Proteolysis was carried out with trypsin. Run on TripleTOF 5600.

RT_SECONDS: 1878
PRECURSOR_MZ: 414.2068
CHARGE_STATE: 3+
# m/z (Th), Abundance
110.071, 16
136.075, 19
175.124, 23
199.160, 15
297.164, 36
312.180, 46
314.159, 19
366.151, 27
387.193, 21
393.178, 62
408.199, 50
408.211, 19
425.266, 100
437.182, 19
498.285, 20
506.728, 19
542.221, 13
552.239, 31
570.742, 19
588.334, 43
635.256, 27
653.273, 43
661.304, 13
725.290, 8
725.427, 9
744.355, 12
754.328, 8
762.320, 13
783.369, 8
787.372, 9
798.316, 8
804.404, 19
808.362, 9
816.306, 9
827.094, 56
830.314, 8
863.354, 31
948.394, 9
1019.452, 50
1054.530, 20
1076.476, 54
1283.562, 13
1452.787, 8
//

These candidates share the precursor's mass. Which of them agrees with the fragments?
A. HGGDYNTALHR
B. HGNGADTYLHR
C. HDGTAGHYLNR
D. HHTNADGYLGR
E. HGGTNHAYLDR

HGNGADTYLHR, choice B.

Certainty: good
What each peak is: 110.071: H immonium, 136.075: Y immonium, 312.180: y2, 366.151: b4, 408.199: precursor-18^3, 425.266: y3, 437.182: b5, 588.334: y4, 635.256: b7-18, 653.273: b7, 787.372: y6-17, 798.316: b8-18, 804.404: y6